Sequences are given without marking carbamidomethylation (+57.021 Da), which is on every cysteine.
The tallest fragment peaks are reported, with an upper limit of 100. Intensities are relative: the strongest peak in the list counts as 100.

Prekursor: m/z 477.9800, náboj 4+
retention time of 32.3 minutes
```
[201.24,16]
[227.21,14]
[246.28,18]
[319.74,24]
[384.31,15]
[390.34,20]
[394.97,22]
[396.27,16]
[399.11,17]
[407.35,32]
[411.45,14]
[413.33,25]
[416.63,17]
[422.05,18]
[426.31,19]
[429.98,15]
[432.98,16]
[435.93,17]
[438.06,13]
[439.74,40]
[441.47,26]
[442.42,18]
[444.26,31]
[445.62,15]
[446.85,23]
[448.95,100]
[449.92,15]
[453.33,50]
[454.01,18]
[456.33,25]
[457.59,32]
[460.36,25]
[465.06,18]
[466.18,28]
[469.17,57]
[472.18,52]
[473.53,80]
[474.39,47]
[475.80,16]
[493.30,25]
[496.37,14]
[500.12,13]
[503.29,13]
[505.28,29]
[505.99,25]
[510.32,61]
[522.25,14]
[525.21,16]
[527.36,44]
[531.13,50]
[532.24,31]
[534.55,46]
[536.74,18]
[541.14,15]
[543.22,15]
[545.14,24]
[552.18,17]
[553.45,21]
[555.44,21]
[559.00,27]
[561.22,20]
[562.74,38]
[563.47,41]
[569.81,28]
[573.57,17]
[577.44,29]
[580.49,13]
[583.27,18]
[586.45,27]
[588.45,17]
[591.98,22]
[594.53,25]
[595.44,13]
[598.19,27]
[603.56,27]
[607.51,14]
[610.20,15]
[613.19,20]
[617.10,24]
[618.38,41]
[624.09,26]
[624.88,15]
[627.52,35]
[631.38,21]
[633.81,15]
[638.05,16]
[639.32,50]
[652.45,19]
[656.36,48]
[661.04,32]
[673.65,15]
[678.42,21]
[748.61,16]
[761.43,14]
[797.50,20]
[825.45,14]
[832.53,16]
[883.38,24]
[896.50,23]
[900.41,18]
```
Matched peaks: 448.95 y8^2, 473.53 parent-H2O^4, 656.36 b6, 527.36 b5, 562.74 y10^2, 627.52 y11^2, 577.44 y5, 413.33 b3, 896.50 y8 or b16^2, 678.42 y6, 900.41 b8, 246.28 y2, 832.53 b15^2, 825.45 y7
Best candidate: QRQGGEEDIAM(+15.99)THGHKV (secure)
Modified residues: oxidation on M11
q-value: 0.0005
Measured neutral mass: 1907.891 Da
Residues the ladder does not order: Q1-Q3, H13-H15, K16-V17

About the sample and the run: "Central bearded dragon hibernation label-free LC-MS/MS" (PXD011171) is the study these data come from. In terms of species, the sample is from Pogona vitticeps. Protease used: trypsin. Acquisition was done on Orbitrap Fusion Lumos. The fragment scans are low resolution (about ±0.5 m/z).